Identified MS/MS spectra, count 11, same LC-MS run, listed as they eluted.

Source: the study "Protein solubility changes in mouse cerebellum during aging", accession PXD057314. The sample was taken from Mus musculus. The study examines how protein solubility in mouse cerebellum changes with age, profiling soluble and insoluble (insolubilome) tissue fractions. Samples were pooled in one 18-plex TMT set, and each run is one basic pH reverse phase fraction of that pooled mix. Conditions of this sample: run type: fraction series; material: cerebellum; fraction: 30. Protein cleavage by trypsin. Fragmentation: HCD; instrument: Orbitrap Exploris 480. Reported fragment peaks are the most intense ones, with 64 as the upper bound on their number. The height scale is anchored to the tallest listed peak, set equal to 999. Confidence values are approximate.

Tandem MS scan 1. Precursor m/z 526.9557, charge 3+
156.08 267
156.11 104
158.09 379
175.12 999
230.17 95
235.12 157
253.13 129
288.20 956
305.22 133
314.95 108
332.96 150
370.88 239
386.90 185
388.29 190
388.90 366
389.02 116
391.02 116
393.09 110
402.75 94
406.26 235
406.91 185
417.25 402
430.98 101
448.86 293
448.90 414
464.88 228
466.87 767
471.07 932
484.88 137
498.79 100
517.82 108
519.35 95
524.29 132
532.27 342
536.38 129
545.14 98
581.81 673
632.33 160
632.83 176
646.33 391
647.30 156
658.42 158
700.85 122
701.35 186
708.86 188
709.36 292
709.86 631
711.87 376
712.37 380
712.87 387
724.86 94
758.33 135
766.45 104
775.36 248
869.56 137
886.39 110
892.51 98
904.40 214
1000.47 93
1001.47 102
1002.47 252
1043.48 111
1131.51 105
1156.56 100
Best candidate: (tmtpro)-TLREQDDELR
Match confidence: almost certain
Assignments:
m/z 175.12: y1
m/z 288.20: y2
m/z 581.81: b7^2
m/z 417.25: y3
m/z 646.33: b8^2
m/z 158.09: y1-NH3
m/z 532.27: y4
m/z 775.36: y6
m/z 406.26: b1
m/z 904.40: y7
m/z 658.42: b3-NH3
m/z 647.30: y5
m/z 758.33: y6-NH3
m/z 305.22: tag ion
m/z 524.29: b6^2
m/z 1043.48: y8-NH3
m/z 886.39: y7-H2O
m/z 1156.56: y9-NH3
m/z 519.35: b2
m/z 402.75: b4^2

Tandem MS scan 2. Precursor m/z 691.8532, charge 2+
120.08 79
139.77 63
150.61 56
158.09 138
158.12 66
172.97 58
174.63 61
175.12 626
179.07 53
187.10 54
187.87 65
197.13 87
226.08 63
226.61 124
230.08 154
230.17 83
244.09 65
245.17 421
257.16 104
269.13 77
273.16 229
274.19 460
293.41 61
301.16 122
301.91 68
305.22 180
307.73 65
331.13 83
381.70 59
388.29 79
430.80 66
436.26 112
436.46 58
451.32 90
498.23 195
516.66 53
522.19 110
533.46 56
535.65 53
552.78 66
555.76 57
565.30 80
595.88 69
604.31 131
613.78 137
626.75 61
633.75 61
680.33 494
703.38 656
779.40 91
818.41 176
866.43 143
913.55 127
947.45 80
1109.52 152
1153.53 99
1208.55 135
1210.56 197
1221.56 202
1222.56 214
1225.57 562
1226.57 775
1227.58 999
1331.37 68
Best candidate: (tmtpro)-MEDVSNEVR
Match confidence: almost certain
Assignments:
m/z 703.38: y6
m/z 175.12: y1
m/z 680.33: b3
m/z 274.19: y2
m/z 305.22: tag ion
m/z 818.41: y7
m/z 1109.52: b7
m/z 866.43: b5
m/z 158.09: y1-NH3
m/z 604.31: y5
m/z 436.26: b1
m/z 257.16: y2-NH3
m/z 779.40: b4
m/z 331.13: internal-SNE
m/z 565.30: b2
m/z 947.45: y8

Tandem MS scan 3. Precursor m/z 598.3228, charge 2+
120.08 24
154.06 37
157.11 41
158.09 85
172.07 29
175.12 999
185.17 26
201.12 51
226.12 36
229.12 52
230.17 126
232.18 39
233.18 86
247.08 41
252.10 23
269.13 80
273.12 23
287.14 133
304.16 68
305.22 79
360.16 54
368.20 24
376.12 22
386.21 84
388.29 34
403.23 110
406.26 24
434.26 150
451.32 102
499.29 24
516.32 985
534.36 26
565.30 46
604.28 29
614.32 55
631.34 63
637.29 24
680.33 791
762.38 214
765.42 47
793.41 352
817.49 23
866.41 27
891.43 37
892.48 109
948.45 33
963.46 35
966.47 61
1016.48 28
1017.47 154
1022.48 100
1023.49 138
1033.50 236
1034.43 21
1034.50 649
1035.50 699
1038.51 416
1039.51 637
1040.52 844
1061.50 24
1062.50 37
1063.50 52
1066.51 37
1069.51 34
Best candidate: (tmtpro)-EMDIVER
Match confidence: almost certain
Assignments:
m/z 175.12: y1
m/z 516.32: y4
m/z 680.33: b3
m/z 793.41: b4
m/z 762.38: y6
m/z 434.26: b1
m/z 287.14: y2-NH3
m/z 403.23: y3
m/z 892.48: b5
m/z 158.09: y1-NH3
m/z 386.21: y3-NH3
m/z 305.22: tag ion
m/z 304.16: y2
m/z 631.34: y5
m/z 614.32: y5-NH3
m/z 360.16: internal-MDI
m/z 229.12: internal-DI
m/z 201.12: internal-DI-CO
m/z 765.42: a4
m/z 565.30: b2
m/z 247.08: internal-MD
m/z 157.11: y1-H2O
m/z 406.26: a1
m/z 499.29: y4-NH3

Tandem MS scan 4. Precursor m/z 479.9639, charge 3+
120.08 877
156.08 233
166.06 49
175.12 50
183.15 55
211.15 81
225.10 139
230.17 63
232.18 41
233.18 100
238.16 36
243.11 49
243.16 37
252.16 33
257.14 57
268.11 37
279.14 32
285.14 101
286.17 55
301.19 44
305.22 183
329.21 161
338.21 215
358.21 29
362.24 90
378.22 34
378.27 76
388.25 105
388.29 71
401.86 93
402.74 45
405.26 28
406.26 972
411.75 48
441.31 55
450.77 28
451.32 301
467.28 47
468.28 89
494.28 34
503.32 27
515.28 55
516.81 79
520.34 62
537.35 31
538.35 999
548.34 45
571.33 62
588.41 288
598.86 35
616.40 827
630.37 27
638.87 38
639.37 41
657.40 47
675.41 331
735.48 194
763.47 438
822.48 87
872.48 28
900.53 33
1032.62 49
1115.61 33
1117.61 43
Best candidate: (tmtpro)-TPLFHSK(tmtpro)
Match confidence: almost certain
Assignments:
m/z 538.35: y2
m/z 406.26: b1
m/z 120.08: imm F
m/z 616.40: b3
m/z 763.47: b4
m/z 675.41: y3
m/z 451.32: y1
m/z 588.41: a3
m/z 338.21: y3^2
m/z 735.48: a4
m/z 305.22: tag ion
m/z 329.21: y3-H2O^2
m/z 225.10: internal-HS
m/z 285.14: internal-FH
m/z 822.48: y4
m/z 211.15: internal-PL
m/z 516.81: y6^2
m/z 378.27: a1
m/z 520.34: y2-H2O
m/z 257.14: internal-FH-CO
m/z 183.15: internal-PL-CO
m/z 1032.62: y6
m/z 411.75: y4^2
m/z 657.40: y3-H2O
m/z 402.74: y4-H2O^2
m/z 494.28: b6^2
m/z 900.53: b5
m/z 358.21: internal-PLF
m/z 450.77: b5^2
m/z 503.32: b2

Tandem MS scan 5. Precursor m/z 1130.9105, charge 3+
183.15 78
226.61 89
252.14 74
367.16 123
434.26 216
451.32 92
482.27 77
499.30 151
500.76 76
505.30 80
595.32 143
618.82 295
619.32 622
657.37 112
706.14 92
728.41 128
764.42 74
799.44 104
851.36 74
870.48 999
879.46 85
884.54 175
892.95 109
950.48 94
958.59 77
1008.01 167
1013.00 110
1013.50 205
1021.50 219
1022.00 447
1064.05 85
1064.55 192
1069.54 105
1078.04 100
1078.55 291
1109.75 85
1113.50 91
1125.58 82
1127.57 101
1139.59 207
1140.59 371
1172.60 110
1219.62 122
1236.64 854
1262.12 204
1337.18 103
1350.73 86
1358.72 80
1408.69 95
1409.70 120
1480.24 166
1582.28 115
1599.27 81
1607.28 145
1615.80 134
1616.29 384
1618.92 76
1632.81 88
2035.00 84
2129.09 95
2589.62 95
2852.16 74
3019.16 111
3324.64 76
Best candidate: (tmtpro)-EAAGSGAGRQPAPAEENGSLPPGDAAASAPLGGR
Match confidence: highly likely
Assignments:
m/z 870.48: y10
m/z 1236.64: y14
m/z 1022.00: b19^2 M+1
m/z 618.82: y14^2
m/z 1021.50: b19^2
m/z 434.26: b1
m/z 1139.59: y13
m/z 1013.50: b19-NH3^2 M+1
m/z 499.30: y5
m/z 595.32: b10^2
m/z 728.41: y8
m/z 367.16: internal-PPGD
m/z 1219.62: y14-NH3
m/z 657.37: y7
m/z 1172.60: b10-NH3
m/z 1013.00: b19-NH3^2
m/z 1069.54: b20-NH3^2
m/z 799.44: y9
m/z 1078.04: b20^2
m/z 505.30: b2
m/z 482.27: y5-NH3
m/z 252.14: internal-PPG

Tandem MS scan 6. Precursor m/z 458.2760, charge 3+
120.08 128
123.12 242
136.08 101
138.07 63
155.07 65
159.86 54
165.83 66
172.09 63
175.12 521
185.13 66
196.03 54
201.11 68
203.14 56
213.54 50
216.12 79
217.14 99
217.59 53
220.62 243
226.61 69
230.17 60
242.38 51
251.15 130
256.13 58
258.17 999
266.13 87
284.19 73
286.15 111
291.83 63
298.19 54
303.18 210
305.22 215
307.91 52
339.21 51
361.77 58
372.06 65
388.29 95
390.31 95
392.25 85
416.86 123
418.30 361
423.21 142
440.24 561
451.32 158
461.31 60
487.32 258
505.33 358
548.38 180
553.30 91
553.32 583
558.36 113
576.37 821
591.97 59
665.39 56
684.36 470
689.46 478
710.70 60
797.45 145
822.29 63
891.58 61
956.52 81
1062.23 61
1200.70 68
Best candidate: (tmtpro)-ISALMLHQR
Match confidence: almost certain
Assignments:
m/z 576.37: b3
m/z 553.32: y4
m/z 440.24: y3
m/z 175.12: y1
m/z 689.46: b4
m/z 684.36: y5
m/z 418.30: b1
m/z 505.33: b2
m/z 487.32: b2-H2O
m/z 220.62: y3^2
m/z 305.22: tag ion
m/z 303.18: y2
m/z 548.38: a3
m/z 797.45: y6
m/z 423.21: y3-NH3
m/z 251.15: internal-LH
m/z 558.36: b3-H2O
m/z 286.15: y2-NH3
m/z 390.31: a1
m/z 266.13: internal-HQ
m/z 185.13: internal-AL

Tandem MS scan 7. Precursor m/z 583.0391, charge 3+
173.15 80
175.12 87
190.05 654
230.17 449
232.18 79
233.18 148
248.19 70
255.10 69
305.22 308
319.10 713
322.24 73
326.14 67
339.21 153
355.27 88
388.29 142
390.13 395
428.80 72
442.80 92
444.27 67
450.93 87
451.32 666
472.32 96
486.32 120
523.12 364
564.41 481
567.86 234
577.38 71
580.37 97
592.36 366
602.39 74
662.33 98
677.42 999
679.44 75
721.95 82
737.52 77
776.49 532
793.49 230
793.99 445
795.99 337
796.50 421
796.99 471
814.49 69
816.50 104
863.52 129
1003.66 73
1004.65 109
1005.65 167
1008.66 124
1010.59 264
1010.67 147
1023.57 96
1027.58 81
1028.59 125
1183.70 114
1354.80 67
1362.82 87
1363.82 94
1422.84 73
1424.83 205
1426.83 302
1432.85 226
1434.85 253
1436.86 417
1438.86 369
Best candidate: (tmtpro)-K(tmtpro)FSPDLK(tmtpro)
Match confidence: almost certain
Assignments:
m/z 451.32: y1
m/z 776.49: y4
m/z 564.41: y2
m/z 592.36: b5^2
m/z 305.22: tag ion
m/z 1010.59: y6
m/z 863.52: y5
m/z 486.32: b3^2
m/z 1183.70: b5
m/z 442.80: b2^2
m/z 737.52: b1
m/z 679.44: y3

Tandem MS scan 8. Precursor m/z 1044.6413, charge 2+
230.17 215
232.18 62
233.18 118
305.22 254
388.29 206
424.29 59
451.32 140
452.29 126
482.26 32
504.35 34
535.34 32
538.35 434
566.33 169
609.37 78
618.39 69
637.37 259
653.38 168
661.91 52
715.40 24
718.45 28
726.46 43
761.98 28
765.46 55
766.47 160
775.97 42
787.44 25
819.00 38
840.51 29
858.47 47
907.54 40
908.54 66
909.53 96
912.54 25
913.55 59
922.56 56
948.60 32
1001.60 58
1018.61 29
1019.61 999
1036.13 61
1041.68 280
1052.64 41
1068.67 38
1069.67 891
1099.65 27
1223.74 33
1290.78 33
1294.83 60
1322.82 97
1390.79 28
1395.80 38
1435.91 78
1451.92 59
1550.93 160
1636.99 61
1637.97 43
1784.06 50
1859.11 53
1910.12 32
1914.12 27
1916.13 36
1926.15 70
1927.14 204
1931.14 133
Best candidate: (tmtpro)-FNAK(tmtpro)PGVIDSK(tmtpro)
Match confidence: almost certain
Assignments:
m/z 1019.61: y7
m/z 1069.67: b4
m/z 538.35: y2
m/z 1041.68: a4
m/z 637.37: b3
m/z 305.22: tag ion
m/z 566.33: b2
m/z 653.38: y3
m/z 1550.93: b9
m/z 766.47: y4
m/z 451.32: y1
m/z 452.29: b1
m/z 1322.82: b7
m/z 609.37: a3
m/z 1435.91: b8
m/z 618.39: internal-NAK(tmtpro)
m/z 1636.99: y10
m/z 1036.13: precursor-NH3^2
m/z 1294.83: a7
m/z 1451.92: y8
m/z 424.29: a1
m/z 1001.60: y7-H2O
m/z 922.56: y6
m/z 661.91: b7^2
m/z 726.46: y8^2
m/z 1637.97: b10
m/z 775.97: b9^2
m/z 1052.64: b4-NH3
m/z 819.00: y10^2
m/z 504.35: internal-AK(tmtpro)
m/z 1223.74: b6
m/z 482.26: internal-PGVID
m/z 761.98: y9^2
m/z 718.45: b8^2

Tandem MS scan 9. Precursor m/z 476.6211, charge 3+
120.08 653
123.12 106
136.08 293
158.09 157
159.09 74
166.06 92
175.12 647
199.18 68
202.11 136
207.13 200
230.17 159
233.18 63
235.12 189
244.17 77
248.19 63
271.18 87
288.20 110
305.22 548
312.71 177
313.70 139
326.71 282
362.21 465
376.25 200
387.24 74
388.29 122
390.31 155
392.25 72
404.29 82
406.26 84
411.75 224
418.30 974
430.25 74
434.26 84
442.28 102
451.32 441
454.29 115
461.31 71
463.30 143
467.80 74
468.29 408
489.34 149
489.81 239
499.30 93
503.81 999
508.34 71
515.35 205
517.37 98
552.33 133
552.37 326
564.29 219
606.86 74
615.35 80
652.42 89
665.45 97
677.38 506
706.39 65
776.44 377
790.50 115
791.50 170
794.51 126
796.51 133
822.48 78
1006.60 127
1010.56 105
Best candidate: (tmtpro)-LPHVLNFQR
Match confidence: almost certain
Assignments:
m/z 418.30: b1
m/z 120.08: imm F
m/z 175.12: y1
m/z 305.22: tag ion
m/z 677.38: y5
m/z 776.44: y6
m/z 326.71: b3^2
m/z 489.81: b6^2
m/z 564.29: y4
m/z 515.35: b2
m/z 158.09: y1-NH3
m/z 390.31: a1
m/z 1010.56: y8
m/z 652.42: b3

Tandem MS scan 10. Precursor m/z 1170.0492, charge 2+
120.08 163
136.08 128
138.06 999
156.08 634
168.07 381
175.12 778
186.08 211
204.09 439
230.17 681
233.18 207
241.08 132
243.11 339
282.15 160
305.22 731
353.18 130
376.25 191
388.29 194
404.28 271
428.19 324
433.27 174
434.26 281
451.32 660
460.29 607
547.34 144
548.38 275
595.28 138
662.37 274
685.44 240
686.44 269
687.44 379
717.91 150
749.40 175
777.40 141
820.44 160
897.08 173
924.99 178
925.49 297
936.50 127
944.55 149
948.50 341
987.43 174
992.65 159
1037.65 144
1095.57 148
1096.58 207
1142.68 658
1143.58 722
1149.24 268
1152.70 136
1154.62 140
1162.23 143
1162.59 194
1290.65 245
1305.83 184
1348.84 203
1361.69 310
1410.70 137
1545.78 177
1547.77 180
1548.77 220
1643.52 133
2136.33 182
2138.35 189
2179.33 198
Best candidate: (tmtpro)-ELDSAQFQEGLEMEGQSH
Match confidence: almost certain
Assignments:
m/z 305.22: tag ion
m/z 156.08: y1
m/z 948.50: b6
m/z 243.11: y2
m/z 428.19: y4
m/z 434.26: b1
m/z 662.37: b3
m/z 749.40: b4
m/z 987.43: y9
m/z 120.08: imm F
m/z 820.44: b5
m/z 1095.57: b7
m/z 547.34: b2

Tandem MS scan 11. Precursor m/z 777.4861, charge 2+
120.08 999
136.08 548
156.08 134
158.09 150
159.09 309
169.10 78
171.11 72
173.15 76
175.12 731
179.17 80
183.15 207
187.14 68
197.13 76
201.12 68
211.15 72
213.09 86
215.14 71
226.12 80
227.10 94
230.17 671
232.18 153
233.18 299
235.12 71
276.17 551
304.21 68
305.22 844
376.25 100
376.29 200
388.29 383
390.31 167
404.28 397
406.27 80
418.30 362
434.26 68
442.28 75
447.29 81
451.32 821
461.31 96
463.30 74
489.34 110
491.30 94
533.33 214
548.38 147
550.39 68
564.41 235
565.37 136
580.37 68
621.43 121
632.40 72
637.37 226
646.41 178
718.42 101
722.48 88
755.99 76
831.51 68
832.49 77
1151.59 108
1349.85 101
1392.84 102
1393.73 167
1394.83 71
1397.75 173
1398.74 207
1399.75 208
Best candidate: (tmtpro)-VELWTGIK(tmtpro)
Match confidence: almost certain
Assignments:
m/z 305.22: tag ion
m/z 451.32: y1
m/z 404.28: b1
m/z 159.09: imm W
m/z 564.41: y2
m/z 533.33: b2
m/z 376.29: a1
m/z 646.41: b3
m/z 621.43: y3
m/z 722.48: y4
m/z 832.49: b4